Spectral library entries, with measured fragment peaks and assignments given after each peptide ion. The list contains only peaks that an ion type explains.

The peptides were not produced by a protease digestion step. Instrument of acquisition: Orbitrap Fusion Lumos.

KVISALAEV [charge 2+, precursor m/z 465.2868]
102.055(348) = imm. E
118.086(633) = y1
157.133(191) = internal-AL-CO
173.092(105) = internal-AE-CO
185.128(125) = internal-AL
200.175(56) = a2
201.086(366) = internal-AE
228.170(48) = b2
229.117(886) = y2-H2O
247.128(113) = y2
272.159(113) = internal-ISA
300.154(47) = y3-H2O
313.259(51) = a3
314.170(51) = internal-LAE
318.165(53) = y3
323.243(61) = b3-H2O
341.253(177) = b3
343.196(245) = internal-SALA
371.228(40) = internal-VISA
385.243(121) = internal-ISAL
428.285(41) = b4
456.280(121) = precursor-H2O^2
471.327(85) = a5
481.312(57) = b5-H2O
499.322(532) = b5
584.412(205) = a6
594.395(71) = b6-H2O
612.406(976) = b6
655.449(233) = a7
665.429(111) = b7-H2O
683.443(999) = b7
784.488(134) = a8
794.471(87) = b8-H2O
812.485(516) = b8
Reliability: 0.99

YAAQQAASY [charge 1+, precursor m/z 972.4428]
101.071(282) = imm. Q
136.075(412) = imm. Y
207.112(379) = a2
235.107(999) = b2
269.112(184) = y2
271.139(571) = internal-AAQ
306.144(580) = b3
328.160(748) = internal-AQQ
393.175(110) = y4-H2O
399.197(386) = internal-AAQQ
406.207(136) = a4
417.175(397) = b4-NH3
434.202(559) = b4
521.233(217) = y5-H2O
544.251(154) = b5-H2O
545.232(343) = b5-NH3
562.260(283) = b5
615.286(153) = b6-H2O
616.271(151) = b6-NH3
633.297(324) = b6
649.292(132) = y6-H2O
704.330(131) = b7
Reliability: 0.99

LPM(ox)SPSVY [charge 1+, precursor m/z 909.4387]
182.081(95) = y1
183.149(303) = a2
211.144(221) = b2
254.112(195) = internal-SPS-H2O
266.149(379) = internal-PSV-H2O
272.123(100) = internal-SPS
281.149(186) = y2
284.159(336) = internal-PSV
294.180(165) = b3-CH4SO
314.115(211) = internal-PM(ox)S-H2O
332.126(941) = internal-PM(ox)S
358.178(224) = b3
368.180(69) = y3
371.190(233) = internal-SPSV
381.212(244) = b4-CH4SO
417.215(195) = a4
427.198(160) = b4-H2O
445.210(562) = b4
465.233(999) = y4
478.265(84) = b5-CH4SO
516.209(129) = internal-PM(ox)SPS
534.255(120) = y5-H2O
552.262(272) = y5
565.296(92) = b6-CH4SO
615.279(184) = internal-PM(ox)SPSV
629.292(93) = b6
664.363(176) = b7-CH4SO
700.368(230) = a7
710.350(102) = b7-H2O
728.365(93) = b7
732.353(417) = y7-CH4SO
796.353(437) = y7
845.439(679) = precursor-CH4SO
Reliability: 0.99

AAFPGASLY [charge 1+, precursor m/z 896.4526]
120.081(332) = imm. F
182.081(39) = y1
216.098(60) = internal-GAS
226.118(786) = internal-PGA
290.149(83) = b3
295.163(65) = y2
302.149(116) = internal-FPG
313.150(696) = internal-PGAS
316.165(32) = internal-AFP
329.181(56) = internal-GASL
373.186(112) = internal-AFPG
416.228(53) = a5
426.235(369) = internal-PGASL
444.221(41) = b5
487.265(116) = a6
515.260(79) = b6
584.282(45) = b7-H2O
589.297(144) = y6-H2O
602.292(44) = b7
607.308(999) = y6
754.376(131) = y7
Reliability: 0.99